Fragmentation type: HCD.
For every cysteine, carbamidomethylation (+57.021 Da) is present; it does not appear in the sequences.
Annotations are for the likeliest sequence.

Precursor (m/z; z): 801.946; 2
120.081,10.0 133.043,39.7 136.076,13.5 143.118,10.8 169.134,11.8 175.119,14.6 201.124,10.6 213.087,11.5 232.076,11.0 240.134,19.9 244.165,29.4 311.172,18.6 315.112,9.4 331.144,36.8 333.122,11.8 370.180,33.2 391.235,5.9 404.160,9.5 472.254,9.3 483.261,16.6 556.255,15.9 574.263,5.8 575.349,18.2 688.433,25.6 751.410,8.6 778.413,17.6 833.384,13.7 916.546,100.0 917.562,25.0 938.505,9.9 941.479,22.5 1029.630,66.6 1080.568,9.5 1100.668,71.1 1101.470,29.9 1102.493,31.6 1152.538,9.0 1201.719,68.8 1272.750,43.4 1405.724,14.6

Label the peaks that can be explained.
| m/z | ion |
|---|---|
| 175.12 | y1+ |
| 575.35 | y5+ |
| 688.43 | y6+ |
| 916.55 | y8+ |
| 1029.63 | y9+ |
| 1100.67 | y10+ |
| 1201.72 | y11+ |
| 1272.75 | y12+ |
| 331.14 | b3+ |
| 574.26 | b6+ |
| 556.26 | b6-H2O+ |
| 143.12 | a2+ |
| 201.12 | int(TV) |
| 232.08 | int(CA) |
| 315.11 | int(CAT-H2O) |
| 333.12 | int(CAT) |
| 404.16 | int(CATA) |
| 133.04 | C(cam) immonium |

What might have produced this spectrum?
GLCATAIDILTTVVR
Match confidence: almost certain, 99%

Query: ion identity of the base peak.
The ion at m/z 916.546 is y8+, corresponding to the last 8 residues (DILTTVVR), charge 1+.

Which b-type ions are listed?
b3 and b6.

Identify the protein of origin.
Importin-9 (IPO9, Q96P70), residues 665 to 679.